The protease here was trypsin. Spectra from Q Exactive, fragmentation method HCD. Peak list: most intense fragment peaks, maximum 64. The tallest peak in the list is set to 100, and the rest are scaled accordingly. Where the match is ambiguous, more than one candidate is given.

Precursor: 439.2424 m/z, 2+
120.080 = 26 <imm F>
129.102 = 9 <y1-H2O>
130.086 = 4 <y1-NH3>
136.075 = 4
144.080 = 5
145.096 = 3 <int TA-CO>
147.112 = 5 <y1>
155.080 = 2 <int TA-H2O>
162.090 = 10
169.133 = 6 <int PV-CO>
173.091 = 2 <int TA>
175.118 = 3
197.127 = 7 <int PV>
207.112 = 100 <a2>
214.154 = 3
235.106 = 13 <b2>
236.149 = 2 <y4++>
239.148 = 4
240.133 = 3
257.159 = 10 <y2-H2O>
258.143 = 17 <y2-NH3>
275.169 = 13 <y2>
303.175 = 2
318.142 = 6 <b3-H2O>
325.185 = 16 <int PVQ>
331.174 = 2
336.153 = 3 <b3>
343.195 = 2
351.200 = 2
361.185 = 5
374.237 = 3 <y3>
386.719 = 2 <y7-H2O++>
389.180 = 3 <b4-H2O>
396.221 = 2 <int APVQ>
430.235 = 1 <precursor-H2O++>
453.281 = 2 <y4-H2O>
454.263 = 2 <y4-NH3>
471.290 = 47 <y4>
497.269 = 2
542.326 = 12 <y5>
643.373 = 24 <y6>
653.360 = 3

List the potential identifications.
SFTAPVQK 99%

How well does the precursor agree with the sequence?
The calculated value is m/z 439.2425, and the resulting error is -0.3 ppm.

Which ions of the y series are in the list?
y1, y2, y3, y4, y5 and y6.

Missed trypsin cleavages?
No.

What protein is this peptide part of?
3-hydroxy-3-methylglutaryl-coenzyme A reductase 1 (HMG1, P12683), residues 542 to 549.